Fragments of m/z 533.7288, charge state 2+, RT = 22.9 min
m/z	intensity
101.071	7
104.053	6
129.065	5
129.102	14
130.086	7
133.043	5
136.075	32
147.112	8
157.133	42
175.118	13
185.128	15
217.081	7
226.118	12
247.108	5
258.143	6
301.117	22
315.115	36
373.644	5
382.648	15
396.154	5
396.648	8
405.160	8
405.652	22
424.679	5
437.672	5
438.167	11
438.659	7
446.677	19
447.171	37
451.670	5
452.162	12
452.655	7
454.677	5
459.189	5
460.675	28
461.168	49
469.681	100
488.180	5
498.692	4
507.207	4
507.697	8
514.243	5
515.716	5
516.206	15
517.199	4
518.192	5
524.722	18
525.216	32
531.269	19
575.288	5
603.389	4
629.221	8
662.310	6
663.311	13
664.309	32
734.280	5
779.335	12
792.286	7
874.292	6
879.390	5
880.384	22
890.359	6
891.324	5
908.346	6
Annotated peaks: 136.075 is Imm-Y | 525.216 is prec-NH3++ | 524.722 is prec-H2O++ | 129.102 is y1-H2O | 629.221 is b5 | 147.112 is y1 | 101.071 is Imm-Q | 130.086 is y1-NH3 | 792.286 is b6 | 258.143 is y2-NH3 | 424.679 is y6-NH3++ | 734.280 is y5-H2O
Likeliest peptide: NSLFEYQK and a calcium ion in place of two protons (+37.947 Da), position not fixed by the fragments
Match probability: 0.30
Neutral mass: 1065.443 Da

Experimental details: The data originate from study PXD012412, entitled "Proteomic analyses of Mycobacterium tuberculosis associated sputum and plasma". Species listed for the study: Mycobacterium tuberculosis and Homo sapiens. Recorded for this sample: material: blood plasma; extract: FASP tryptic digest. The sample was digested using trypsin. Fragmentation was carried out by HCD, with Q Exactive as the instrument.